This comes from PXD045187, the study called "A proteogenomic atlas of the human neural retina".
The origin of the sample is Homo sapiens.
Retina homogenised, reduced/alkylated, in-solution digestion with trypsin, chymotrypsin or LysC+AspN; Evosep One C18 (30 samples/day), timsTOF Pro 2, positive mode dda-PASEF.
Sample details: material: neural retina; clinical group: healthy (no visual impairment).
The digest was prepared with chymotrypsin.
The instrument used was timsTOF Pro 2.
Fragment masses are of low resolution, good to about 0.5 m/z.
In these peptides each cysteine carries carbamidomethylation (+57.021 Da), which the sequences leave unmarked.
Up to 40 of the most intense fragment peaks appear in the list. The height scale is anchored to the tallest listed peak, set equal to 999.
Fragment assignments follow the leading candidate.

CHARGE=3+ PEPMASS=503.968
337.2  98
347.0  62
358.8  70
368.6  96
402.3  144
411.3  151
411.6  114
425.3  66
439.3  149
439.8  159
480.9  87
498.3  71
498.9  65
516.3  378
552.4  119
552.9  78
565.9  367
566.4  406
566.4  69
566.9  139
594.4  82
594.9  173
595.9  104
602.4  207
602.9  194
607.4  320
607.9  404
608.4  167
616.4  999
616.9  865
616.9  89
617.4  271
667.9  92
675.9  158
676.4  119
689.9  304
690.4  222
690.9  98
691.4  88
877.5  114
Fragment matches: b8 877.5, b8++ 439.3, b10++ +PG 516.3, b11++ +V 565.9, b12++ +T 616.4, b13++ +F 689.9, b12-H2O++ 607.4, p-H2O+++ 498.3
ID: RRTVPPAVPGVTFL [highly likely, 90%]
Modified residues: none; Chemical formula: C70H116N20O17; Calculated mass: 1508.8827 Da; Matched intensity: 34%; Bond coverage: 5 of 13; Source protein: Fructose-bisphosphate aldolase C (ALDOC, P09972); Observed mass: 1508.882 Da; Residues whose order the peaks leave open: R1-V8, P9-G10